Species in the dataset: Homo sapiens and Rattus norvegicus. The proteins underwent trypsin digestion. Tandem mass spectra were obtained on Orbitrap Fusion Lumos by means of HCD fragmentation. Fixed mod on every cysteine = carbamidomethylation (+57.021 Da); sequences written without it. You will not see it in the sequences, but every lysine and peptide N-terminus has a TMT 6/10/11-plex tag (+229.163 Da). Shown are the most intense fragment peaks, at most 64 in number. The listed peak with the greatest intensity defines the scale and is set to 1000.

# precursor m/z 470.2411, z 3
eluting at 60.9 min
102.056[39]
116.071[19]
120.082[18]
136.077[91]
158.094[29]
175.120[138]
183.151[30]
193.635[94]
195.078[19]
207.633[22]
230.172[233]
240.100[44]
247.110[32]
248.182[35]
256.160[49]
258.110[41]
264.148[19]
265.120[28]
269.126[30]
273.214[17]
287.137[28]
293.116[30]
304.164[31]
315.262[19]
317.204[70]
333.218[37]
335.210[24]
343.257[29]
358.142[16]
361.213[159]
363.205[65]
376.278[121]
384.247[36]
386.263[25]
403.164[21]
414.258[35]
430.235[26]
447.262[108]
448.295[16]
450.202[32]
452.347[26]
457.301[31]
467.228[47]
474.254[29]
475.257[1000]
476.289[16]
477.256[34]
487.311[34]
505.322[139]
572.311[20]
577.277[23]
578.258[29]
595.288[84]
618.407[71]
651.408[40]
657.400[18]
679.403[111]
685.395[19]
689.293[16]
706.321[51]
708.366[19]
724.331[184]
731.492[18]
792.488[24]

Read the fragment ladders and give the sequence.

The precursor, m/z 470.2411 with charge state 3+, has neutral mass 1407.701 Da.

We read the y series from the C-terminus, starting from water plus a proton (19.018):
y1 175.120: +156.102 = R
y2 304.164: +129.044 = E
y3 467.228: +163.064 = Y
y4 595.288: +128.060 = Q
y5 724.331: +129.043 = E
What is left from the last y ion to MH+: 684.38 = unidentified residues

b ions: N-terminus first, starting mass one proton (1.007):
b1 361.213: +360.206 = M with the terminal +229.16
b2 475.257: +114.044 = N
b3 572.311: +97.054 = P
b4 685.395: +113.084 = L/I

Peptide: MNPLEQYER | calculated mass: 1407.702 Da. Telling L from I takes more than these masses.

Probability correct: 0.99
Fragment ions:
102.056,immonium E
136.077,immonium Y
158.094,y1-NH3
175.120,y1
230.172,whole tag
240.100,internal EQ-H2O
258.110,internal EQ
265.120,internal YE-CO
287.137,y2-NH3
293.116,internal YE
304.164,y2
333.218,a1
361.213,b1
447.262,a2
450.202,y3-NH3
467.228,y3
475.257,b2
572.311,b3
577.277,y4-H2O
578.258,y4-NH3
595.288,y4
657.400,a4
685.395,b4
706.321,y5-H2O
724.331,y5